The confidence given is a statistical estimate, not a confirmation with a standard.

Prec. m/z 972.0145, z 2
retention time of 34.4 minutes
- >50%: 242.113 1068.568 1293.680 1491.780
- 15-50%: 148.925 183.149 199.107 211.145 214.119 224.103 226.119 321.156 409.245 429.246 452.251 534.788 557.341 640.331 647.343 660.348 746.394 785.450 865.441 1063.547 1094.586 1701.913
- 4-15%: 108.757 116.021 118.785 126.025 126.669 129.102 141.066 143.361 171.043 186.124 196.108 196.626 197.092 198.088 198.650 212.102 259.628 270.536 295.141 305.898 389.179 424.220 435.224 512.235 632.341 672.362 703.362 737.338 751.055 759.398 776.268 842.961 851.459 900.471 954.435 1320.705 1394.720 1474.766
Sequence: [Delta:H(2)C(2)]-NTPLPTPQPADLDKPNAK
How sure: weak, 60%
Also possible: -
Precursor neutral mass: 1942.014 Da
Ion assignments: 429.246 y4, 557.341 y5 +K, 672.362 y6 +D, 785.450 y7 +L, 900.471 y8 +D, 1068.568 y10 +PA, 534.788 y10²⁺, 1293.680 y12 +PQ, 647.343 y12²⁺, 1394.720 y13 +T, 1491.780 y14 +P, 746.394 y14²⁺, 1701.913 y16 +PL, 851.459 y16²⁺, 141.066 b1 +[Delta:H(2)C(2)]-N, 242.113 b2 +T, 452.251 b4 +PL, 129.102 y1-H2O, 1474.766 y14-NH3, 224.103 b2-H2O, 321.156 b3-H2O, 435.224 b4-NH3, 632.341 b6-H2O, 214.119 a2, 183.149 int(PL-CO), 199.107 int(TP), 211.145 int(PL), 212.102 int(PN), 226.119 int(PQ), 409.245 int(TPLP), 424.220 int(PTPQ), 512.235 int(PADLD), 640.331 int(PADLDK)

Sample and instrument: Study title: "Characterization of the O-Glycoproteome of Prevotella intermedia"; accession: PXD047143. Material from Prevotella intermedia ATCC 25611 = DSM 20706 was analysed. Experimental condition: strain: ATCC 25611. The protease used was trypsin. Acquisition was done on Orbitrap Fusion Lumos.